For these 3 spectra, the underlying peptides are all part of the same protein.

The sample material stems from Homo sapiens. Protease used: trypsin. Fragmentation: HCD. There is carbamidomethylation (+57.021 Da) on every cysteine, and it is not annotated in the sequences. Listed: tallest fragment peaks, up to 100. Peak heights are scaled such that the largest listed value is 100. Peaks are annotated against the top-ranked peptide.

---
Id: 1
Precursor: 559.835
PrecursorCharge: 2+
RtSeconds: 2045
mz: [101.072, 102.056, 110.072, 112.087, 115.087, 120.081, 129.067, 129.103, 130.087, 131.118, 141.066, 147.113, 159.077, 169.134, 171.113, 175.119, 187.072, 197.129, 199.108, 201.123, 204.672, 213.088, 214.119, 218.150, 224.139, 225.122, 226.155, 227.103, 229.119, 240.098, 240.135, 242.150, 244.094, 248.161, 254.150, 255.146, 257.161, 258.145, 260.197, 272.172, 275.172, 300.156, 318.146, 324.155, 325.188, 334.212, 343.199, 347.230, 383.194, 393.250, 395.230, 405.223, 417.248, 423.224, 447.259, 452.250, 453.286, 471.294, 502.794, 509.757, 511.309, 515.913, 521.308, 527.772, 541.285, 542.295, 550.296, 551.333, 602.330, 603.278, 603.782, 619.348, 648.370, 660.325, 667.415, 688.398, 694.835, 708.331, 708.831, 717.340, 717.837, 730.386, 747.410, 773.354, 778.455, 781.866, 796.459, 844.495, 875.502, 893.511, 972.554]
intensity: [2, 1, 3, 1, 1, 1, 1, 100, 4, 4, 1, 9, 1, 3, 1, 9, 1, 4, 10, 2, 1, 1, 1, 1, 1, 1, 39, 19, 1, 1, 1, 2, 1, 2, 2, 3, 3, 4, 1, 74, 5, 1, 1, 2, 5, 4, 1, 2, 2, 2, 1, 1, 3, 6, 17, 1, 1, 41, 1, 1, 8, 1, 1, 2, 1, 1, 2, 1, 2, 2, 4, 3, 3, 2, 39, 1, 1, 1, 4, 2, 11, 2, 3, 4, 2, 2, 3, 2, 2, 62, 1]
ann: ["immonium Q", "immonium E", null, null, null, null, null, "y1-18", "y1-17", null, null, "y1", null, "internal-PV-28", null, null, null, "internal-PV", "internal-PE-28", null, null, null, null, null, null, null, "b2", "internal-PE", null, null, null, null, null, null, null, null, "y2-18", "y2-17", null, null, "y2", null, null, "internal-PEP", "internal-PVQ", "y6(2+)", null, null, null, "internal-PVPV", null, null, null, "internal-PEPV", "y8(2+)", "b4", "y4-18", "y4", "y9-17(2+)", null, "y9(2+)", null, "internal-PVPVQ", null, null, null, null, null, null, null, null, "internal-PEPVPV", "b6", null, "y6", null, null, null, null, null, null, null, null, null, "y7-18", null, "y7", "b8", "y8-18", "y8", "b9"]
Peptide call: PKPEPVPVQK (99%)

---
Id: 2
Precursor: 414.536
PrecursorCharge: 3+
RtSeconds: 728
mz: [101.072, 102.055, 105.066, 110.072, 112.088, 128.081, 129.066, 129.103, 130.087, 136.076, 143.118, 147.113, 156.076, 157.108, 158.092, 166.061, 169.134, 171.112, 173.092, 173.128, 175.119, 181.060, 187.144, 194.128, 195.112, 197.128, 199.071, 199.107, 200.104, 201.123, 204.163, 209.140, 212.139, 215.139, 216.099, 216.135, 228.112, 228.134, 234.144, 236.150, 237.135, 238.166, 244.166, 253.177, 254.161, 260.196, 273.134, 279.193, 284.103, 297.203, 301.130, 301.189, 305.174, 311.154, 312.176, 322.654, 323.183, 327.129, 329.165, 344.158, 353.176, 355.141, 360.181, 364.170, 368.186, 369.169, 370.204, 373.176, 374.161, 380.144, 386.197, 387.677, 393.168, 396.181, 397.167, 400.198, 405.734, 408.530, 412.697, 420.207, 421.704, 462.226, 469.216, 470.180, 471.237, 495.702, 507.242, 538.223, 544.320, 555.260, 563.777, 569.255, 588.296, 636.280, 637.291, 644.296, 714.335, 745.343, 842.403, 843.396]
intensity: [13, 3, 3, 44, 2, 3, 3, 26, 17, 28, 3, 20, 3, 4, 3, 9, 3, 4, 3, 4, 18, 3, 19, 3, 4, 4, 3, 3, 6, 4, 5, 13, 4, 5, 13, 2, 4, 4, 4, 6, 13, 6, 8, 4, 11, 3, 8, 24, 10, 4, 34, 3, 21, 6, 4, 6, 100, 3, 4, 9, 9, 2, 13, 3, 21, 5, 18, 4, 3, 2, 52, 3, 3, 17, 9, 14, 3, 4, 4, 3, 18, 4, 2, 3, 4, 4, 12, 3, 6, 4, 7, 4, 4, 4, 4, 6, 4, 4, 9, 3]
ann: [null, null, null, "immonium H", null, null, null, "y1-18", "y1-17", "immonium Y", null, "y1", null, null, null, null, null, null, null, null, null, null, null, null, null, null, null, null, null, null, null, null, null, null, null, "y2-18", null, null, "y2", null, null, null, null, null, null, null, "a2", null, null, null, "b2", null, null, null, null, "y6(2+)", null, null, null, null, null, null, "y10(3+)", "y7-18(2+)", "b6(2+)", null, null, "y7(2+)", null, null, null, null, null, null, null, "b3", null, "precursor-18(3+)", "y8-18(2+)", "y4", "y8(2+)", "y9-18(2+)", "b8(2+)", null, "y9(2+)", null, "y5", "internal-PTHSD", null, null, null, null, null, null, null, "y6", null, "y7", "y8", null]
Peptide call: YHVPTHSDASK (99%)

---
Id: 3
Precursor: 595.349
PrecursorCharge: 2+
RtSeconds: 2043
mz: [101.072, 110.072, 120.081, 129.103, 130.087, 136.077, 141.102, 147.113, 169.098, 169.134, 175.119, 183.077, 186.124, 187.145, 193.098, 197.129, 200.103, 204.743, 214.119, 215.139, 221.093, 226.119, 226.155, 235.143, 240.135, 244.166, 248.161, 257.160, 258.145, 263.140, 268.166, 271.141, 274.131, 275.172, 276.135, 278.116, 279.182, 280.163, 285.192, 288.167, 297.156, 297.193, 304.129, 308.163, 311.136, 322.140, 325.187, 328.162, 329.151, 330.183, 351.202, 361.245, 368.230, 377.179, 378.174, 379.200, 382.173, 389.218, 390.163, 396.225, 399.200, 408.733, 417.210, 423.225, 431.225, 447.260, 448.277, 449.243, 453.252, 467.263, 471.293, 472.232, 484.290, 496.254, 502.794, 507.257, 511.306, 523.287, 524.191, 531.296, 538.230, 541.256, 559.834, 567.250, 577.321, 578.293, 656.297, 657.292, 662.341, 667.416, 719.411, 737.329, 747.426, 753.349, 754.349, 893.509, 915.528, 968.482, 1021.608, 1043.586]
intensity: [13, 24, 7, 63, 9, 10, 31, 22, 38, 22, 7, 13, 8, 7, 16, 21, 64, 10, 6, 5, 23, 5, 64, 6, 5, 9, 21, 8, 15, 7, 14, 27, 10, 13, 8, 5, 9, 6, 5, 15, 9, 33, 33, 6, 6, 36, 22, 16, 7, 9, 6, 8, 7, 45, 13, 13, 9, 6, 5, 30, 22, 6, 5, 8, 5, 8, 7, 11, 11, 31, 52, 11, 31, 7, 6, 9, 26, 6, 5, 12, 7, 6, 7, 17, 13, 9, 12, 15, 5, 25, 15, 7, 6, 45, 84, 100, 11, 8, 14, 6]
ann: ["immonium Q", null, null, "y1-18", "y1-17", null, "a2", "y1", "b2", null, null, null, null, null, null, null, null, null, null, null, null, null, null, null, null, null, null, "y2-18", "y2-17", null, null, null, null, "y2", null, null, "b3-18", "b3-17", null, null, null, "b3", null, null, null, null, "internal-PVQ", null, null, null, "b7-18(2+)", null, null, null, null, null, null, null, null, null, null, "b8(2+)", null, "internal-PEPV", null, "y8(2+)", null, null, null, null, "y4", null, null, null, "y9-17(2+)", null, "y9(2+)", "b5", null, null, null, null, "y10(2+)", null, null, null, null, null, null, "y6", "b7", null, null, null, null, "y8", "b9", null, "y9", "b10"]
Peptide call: APKPEPVPVQK (99%)

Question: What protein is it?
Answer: PDZ and LIM domain protein 5 (PDLIM5, Q96HC4).

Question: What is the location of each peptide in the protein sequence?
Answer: APKPEPVPVQK (87-97), PKPEPVPVQK (88-97), YHVPTHSDASK (251-261).

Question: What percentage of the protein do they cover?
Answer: 4%, that is 22 of 596 residues.